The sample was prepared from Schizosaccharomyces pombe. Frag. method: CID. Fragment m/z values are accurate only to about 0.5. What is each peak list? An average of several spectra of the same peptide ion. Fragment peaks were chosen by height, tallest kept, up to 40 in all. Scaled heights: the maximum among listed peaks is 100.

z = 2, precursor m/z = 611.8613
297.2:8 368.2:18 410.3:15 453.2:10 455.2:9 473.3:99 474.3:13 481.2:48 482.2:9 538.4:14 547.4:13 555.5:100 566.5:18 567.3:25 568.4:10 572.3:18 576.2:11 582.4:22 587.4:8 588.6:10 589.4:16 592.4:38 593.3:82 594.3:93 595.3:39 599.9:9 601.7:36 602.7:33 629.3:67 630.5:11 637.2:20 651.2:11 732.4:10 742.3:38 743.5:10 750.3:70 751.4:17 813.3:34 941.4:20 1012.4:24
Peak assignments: y4 at 473.3 | y5 at 572.3 | y6 at 629.3 | y7 at 742.3 | y8 at 813.3 | y10 at 941.4 | y11 at 1012.4 | y12^2+ at 555.5 | b5 at 410.3 | b6 at 481.2 | b7 at 594.3 | b8 at 651.2 | b9 at 750.3 | y4-H2O at 455.2 | b7-H2O at 576.2 | b9-H2O at 732.4 | y4 iso1 at 474.3 | b6 iso1 at 482.2 | b7 iso1 at 595.3 | b9 iso1 at 751.4
Plausible peptides: {"IPAGAAIGVPQTK": "near certain, 99%"}
Explained intensity: 65%
Backbone bonds with an ion: 8 of 12
From protein: Putative NADPH dehydrogenase C23G7.10c (SPBC23G7.10c, O94467)
Position in protein: 20-32
Organism: Schizosaccharomyces pombe
Residues the ladder does not order: G4-A5, P10-K13